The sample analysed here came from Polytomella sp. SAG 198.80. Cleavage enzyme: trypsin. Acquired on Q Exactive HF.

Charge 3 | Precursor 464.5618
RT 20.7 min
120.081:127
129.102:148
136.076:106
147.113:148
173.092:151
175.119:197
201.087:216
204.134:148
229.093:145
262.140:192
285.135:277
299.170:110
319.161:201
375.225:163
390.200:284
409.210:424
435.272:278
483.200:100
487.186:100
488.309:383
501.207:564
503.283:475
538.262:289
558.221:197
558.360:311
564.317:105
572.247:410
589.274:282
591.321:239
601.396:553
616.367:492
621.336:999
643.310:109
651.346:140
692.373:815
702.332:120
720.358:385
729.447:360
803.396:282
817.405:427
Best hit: HFSEAQAGEFLR
Estimated confidence: 99%
PTMs: none
Mass error: +0.4 ppm
Intensity explained: 34%
Cleavages seen: 8 of 11
Protein: Uncharacterized protein (PPAR00522_LOCUS18889, A0A7S0VPD8)
Residues: 408-419
Fragment matches:
120.081:127 <immonium F>
129.102:148 <?>
136.076:106 <?>
147.113:148 <?>
173.092:151 <?>
175.119:197 <y1>
201.087:216 <?>
204.134:148 <?>
229.093:145 <?>
262.140:192 <?>
285.135:277 <b2>
299.170:110 <?>
319.161:201 <?>
375.225:163 <?>
390.200:284 <?>
409.210:424 <?>
435.272:278 <y3>
483.200:100 <b4-H2O>
487.186:100 <?>
488.309:383 <?>
501.207:564 <b4>
503.283:475 <?>
538.262:289 <?>
558.221:197 <?>
558.360:311 <?>
564.317:105 <y4>
572.247:410 <b5>
589.274:282 <?>
591.321:239 <?>
601.396:553 <?>
616.367:492 <?>
621.336:999 <y5>
643.310:109 <?>
651.346:140 <?>
692.373:815 <y6>
702.332:120 <?>
720.358:385 <?>
729.447:360 <?>
803.396:282 <?>
817.405:427 <?>
Likely also present: AELLLADGK, charge 2, m/z 465.27; its peaks: y1 (147.113), b2 (201.087), y2 (204.134), y3 (319.161), y4 (390.200), y5 (503.283), y6 (616.367), y7 (729.447)